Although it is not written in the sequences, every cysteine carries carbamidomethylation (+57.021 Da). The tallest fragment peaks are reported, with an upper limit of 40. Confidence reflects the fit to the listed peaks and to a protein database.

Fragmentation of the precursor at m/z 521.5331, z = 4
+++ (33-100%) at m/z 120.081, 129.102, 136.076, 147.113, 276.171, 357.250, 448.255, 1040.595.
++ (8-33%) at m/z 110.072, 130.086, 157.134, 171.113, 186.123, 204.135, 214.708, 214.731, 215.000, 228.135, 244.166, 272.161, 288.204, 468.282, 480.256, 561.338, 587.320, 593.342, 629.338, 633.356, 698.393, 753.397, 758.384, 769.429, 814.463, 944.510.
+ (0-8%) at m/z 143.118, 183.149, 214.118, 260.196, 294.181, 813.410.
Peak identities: 147.113: y(1) | 260.196: y(2) | 357.250: y(3) | 633.356: y(5) | 944.510: y(8) | 276.171: b(2) | 129.102: y(1)-H2O | 130.086: y(1)-NH3 | 468.282: y(4)-H2O | 587.320: b(5)-H2O | 120.081: immonium F | 136.076: immonium Y
Likeliest peptide: FKTEVYDKKPDVFEPLK (confidence 90%)
Mods: none
Elemental formula: C99H151N21O28
Mass error: -0.2 ppm
Share of listed intensity explained: 51%
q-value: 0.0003
Source protein: Carbonic anhydrase (LOC100834303, A0A0Q3GCH7)
Position in protein: 89-105
Observed mass: 2082.103 Da

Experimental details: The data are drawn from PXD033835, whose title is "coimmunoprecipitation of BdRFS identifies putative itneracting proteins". The sample under study is from Brachypodium distachyon. Digestion enzyme: trypsin. Recorded on Q Exactive HF. Processing: isotope clusters collapsed and converted to charge 1; other peaks left as measured.